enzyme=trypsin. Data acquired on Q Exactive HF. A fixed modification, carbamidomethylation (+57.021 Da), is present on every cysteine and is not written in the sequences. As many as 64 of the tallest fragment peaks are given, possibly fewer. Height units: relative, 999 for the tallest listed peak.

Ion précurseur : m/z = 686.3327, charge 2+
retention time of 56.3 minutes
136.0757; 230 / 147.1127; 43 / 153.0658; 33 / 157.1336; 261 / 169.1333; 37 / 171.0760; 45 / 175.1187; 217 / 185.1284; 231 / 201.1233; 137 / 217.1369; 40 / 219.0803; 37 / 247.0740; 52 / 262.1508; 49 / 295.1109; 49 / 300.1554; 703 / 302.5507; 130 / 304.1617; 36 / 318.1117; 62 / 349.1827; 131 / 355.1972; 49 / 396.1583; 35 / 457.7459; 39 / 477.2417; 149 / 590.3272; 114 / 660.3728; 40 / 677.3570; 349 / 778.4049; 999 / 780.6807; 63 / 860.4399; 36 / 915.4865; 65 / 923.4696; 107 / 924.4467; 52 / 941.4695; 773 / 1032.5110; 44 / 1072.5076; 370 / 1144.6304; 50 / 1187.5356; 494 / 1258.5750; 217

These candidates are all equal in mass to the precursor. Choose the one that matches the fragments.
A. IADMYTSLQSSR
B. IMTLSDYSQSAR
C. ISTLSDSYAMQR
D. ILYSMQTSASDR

Answer: A (IADMYTSLQSSR).

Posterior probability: 99%
Fragment ions:
- 136.08: Y immonium
- 157.13: a2
- 175.12: y1
- 185.13: b2
- 201.12: internal-SL
- 219.08: internal-DM-28
- 247.07: internal-DM
- 262.15: y2
- 295.11: internal-MY
- 300.16: b3
- 318.11: internal-ADM
- 349.18: y3
- 396.16: internal-MYT
- 477.24: y4
- 590.33: y5
- 677.36: y6
- 778.40: y7
- 924.45: y8-17
- 941.47: y8
- 1072.51: y9
- 1187.54: y10
- 1258.58: y11